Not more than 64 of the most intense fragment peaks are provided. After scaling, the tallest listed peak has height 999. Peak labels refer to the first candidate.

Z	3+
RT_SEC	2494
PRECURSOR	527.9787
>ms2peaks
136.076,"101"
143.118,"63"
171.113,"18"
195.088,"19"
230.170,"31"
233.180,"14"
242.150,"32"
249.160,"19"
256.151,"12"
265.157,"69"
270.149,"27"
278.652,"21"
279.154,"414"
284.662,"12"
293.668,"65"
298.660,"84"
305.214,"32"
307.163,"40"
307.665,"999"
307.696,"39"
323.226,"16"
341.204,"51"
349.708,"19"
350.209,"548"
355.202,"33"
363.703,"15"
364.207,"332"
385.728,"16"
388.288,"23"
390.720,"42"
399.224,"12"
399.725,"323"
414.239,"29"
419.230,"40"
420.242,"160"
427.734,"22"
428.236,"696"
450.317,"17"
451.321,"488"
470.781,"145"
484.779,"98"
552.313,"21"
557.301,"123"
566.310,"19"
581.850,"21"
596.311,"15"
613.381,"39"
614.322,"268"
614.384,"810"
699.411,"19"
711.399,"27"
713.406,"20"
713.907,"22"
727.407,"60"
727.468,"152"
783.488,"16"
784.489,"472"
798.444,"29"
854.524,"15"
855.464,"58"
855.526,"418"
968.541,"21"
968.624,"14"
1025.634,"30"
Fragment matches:
y1 +K[TMTpro] 451.321
y2 +Y 614.384
y2++ 307.696
y3 +L 727.468
y4 +G 784.489
y5 +A 855.526
y7 +GI 1025.634
y8++ +H 581.850
b1 +[TMTpro]-N[Deamidated] 420.242
b2 +H 557.301
b2++ 279.154
b3 +G 614.322
b3++ 307.665
b4 +I 727.407
b4++ 364.207
b5 +A 798.444
b5++ 399.725
b6 +G 855.464
b6++ 428.236
b7 +L 968.541
b7++ 484.779
b8++ +Y 566.310
b2-H2O++ 270.149
b3-H2O 596.311
b3-H2O++ 298.660
b4-H2O++ 355.202
b5-H2O++ 390.720
b6-H2O++ 419.230
a4 699.411
int(GI-CO) 143.118
int(GI) 171.113
int(HG) 195.088
int(GIA) 242.150
imm(Y) 136.076
tag ion 305.214
Match: [TMTpro]-N[Deamidated]HGIAGLYK[TMTpro] [very strong, 99%]
Modifications: a TMTpro tag on the N-terminus, deamidation on N1 and a TMTpro tag on K9 | Chemical formula: C60[13C]14H118N14[15N]4O19 | Explained intensity: 83% | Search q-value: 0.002

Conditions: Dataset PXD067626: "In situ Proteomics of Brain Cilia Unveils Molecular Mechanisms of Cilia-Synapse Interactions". Organism: Mus musculus. The protease here was trypsin. Fragmented using HCD.